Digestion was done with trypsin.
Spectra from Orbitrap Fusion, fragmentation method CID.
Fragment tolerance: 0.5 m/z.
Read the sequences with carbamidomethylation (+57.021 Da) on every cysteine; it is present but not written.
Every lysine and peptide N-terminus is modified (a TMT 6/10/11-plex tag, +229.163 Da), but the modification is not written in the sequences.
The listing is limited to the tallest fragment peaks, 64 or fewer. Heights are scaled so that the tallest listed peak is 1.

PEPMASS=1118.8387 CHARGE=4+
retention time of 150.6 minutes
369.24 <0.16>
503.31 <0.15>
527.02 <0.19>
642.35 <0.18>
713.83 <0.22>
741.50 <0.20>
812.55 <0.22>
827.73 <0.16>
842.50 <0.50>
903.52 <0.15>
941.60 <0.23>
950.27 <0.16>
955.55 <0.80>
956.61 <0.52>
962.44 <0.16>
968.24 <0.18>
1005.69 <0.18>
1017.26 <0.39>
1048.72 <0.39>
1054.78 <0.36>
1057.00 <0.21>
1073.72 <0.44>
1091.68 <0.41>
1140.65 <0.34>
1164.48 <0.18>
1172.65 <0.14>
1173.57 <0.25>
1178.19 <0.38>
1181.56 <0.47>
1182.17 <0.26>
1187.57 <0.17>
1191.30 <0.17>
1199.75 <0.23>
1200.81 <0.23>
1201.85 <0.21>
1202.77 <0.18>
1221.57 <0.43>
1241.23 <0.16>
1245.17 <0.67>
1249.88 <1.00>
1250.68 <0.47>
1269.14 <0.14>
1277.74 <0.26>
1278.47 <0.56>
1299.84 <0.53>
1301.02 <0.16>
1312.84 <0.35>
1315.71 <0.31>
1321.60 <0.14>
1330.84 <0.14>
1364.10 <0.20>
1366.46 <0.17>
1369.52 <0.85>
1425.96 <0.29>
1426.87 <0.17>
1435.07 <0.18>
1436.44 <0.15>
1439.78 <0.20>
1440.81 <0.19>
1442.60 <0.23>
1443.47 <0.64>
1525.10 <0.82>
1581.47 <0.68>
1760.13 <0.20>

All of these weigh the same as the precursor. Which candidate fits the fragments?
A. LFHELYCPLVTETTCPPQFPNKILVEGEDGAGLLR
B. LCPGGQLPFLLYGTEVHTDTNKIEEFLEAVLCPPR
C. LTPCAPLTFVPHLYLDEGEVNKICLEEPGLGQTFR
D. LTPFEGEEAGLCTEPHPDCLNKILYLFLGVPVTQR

B, namely LCPGGQLPFLLYGTEVHTDTNKIEEFLEAVLCPPR. Compare the matched b and y ions: 4 for A, 29 for B, 7 for C and 3 for D.

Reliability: 99%
Assignments:
369.24  y3
503.31  b2
527.02  b8^2
642.35  y5
741.50  y6
812.55  y7
842.50  b6
941.60  y8
955.55  b7
956.61  b7+i
962.44  y23^3
1005.69  b23^3
1054.78  y9
1057.00  b17^2
1091.68  b25^3
1140.65  b26^3
1173.57  y28^3
1178.19  b27^3
1181.56  y18^2
1199.75  b9
1249.88  y19^2
1277.74  b30^3
1312.84  b10
1315.71  b31^3
1330.84  y11
1364.10  y21^2
1425.96  b11
1426.87  b11+i